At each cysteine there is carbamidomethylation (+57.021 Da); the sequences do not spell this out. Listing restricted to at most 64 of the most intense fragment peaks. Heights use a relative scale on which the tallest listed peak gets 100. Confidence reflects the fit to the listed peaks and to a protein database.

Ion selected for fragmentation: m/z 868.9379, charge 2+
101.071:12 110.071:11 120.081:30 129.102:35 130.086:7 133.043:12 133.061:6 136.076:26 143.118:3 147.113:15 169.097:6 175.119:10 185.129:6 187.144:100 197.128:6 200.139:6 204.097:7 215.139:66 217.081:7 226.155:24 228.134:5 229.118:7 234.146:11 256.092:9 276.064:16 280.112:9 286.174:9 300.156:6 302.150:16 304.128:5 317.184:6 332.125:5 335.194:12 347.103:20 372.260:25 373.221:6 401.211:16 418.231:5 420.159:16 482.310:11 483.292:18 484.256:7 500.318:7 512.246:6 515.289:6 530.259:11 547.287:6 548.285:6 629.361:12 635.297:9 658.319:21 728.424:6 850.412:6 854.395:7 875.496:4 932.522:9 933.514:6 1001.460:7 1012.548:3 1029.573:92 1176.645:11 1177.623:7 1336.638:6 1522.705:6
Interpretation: TLADCFPGFVEQPKK, probability 0.99
Formula: C79H121N19O23S
Error: +0.5 ppm
Intensity explained: 70%
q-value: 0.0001
Protein: DUF1909-domain-containing protein (NCU02602, Q7SG18)
Taxon: Neurospora crassa
Interpreted peaks: imm. Q at 101.071 | imm. F at 120.081 | y1-H2O at 129.102 | y1-NH3 at 130.086 | imm. C(cam) at 133.043 | y1 at 147.113 | int LA at 185.129 | a2 at 187.144 | b2-H2O at 197.128 | b2 at 215.139 | int PK at 226.155 | int VE at 229.118 | int DC at 276.064 | b3 at 286.174 | int LAD at 300.156 | int FPG at 302.150 | int ADC at 347.103 | y3 at 372.260 | y4-H2O at 482.310 | y4-NH3 at 483.292 | y4 at 500.318 | y9^2+ at 515.289 | int PGFVE at 530.259 | y5 at 629.361 | int PGFVEQ at 658.319 | y6 at 728.424 | y7 at 875.496 | y8 at 932.522 | y9-NH3 at 1012.548 | y9 at 1029.573 | y10 at 1176.645

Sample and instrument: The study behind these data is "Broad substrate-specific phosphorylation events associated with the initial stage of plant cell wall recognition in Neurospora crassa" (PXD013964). The sample analysed here came from Neurospora crassa. Conditions of this sample: strain: FGSC 2489; genotype: wild type; medium: Vogel's salts, pre-grown on 2% sucrose; treatment: glucomannodextrins; dose: 2 mM; time: 2 minute. The proteins had been digested by trypsin. Which instrument? Q Exactive.